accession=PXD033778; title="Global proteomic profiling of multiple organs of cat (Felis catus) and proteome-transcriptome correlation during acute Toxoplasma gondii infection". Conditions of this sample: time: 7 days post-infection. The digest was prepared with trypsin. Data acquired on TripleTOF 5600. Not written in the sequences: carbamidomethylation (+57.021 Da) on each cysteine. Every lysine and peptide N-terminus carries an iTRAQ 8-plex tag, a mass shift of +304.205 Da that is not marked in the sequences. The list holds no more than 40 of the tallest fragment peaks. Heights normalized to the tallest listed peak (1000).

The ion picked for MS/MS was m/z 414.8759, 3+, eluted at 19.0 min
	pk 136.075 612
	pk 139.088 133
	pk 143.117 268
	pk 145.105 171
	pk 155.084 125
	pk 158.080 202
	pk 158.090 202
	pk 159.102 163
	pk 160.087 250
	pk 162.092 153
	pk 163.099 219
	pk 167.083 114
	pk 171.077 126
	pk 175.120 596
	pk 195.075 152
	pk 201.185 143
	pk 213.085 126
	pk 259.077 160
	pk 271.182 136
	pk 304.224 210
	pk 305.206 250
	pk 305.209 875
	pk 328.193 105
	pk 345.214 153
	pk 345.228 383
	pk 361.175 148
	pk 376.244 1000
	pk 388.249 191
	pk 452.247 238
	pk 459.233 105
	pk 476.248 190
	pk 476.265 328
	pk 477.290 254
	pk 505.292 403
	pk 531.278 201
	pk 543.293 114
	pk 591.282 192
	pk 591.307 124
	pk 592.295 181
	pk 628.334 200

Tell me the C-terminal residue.
R, that is, arginine.

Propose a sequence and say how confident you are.
AEM[Oxidation]DMGLR [probable, 90%]

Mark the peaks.
y1-NH3 = 158.090, y1 = 175.120, y3-NH3 = 328.193, y3 = 345.228, b1 = 376.244, y4-NH3 = 459.233, y4 = 476.265, a2 = 477.290, b2 = 505.292, y5 = 591.282

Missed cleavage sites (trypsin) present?
There are none.

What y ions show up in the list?
y1, y3, y4 and y5.

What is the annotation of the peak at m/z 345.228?
Peak m/z 345.228 -> y3: the last 3 residues (GLR), charge 1+.